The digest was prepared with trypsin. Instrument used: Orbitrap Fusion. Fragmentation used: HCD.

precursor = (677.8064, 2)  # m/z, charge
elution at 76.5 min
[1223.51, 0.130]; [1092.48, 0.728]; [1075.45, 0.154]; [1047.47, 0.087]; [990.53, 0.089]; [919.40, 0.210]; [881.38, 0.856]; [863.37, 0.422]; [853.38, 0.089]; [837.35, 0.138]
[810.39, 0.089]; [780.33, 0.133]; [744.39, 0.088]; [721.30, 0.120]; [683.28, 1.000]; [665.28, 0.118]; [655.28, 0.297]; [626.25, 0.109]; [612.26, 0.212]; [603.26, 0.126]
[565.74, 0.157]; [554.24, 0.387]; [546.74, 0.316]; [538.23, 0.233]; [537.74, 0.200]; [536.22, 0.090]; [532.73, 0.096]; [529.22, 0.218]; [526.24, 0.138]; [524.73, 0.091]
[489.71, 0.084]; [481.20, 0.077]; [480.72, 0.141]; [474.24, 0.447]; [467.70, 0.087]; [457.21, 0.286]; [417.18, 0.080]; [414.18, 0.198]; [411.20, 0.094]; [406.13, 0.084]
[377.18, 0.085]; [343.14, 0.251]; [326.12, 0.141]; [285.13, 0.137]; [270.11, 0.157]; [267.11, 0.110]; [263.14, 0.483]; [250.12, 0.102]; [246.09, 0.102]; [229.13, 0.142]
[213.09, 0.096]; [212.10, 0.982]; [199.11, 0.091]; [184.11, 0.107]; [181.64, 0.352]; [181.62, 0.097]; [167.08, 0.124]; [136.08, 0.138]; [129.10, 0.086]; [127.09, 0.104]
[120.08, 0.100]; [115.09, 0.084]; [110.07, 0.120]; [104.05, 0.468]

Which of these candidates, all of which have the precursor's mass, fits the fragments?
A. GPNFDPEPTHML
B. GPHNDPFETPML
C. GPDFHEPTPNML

C fits best.

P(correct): 99%
Explained peaks: 104.05 immonium M | 110.07 immonium H | 120.08 immonium F | 127.09 a2 | 184.11 int. PN-CO | 199.11 int. PT | 212.10 int. PN | 246.09 int. NM | 263.14 y2 | 267.11 int. HE | 270.11 b3 | 285.13 int. FH | 343.14 int. PNM | 377.18 y3 | 414.18 int. FHE | 417.18 b4 | 457.21 y4-NH3 | 474.24 y4 | 480.72 b9-H2O++ | 489.71 b9++ | 526.24 a5 | 536.22 b5-H2O | 537.74 b10-H2O++ | 538.23 b10-NH3++ | 546.74 b10++ | 554.24 b5 | 603.26 b11-H2O++ | 612.26 b11++ | 655.28 a6 | 683.28 b6 | 780.33 b7 | 853.38 a8 | 863.37 b8-H2O | 881.38 b8 | 1075.45 b10-NH3 | 1092.48 b10 | 1223.51 b11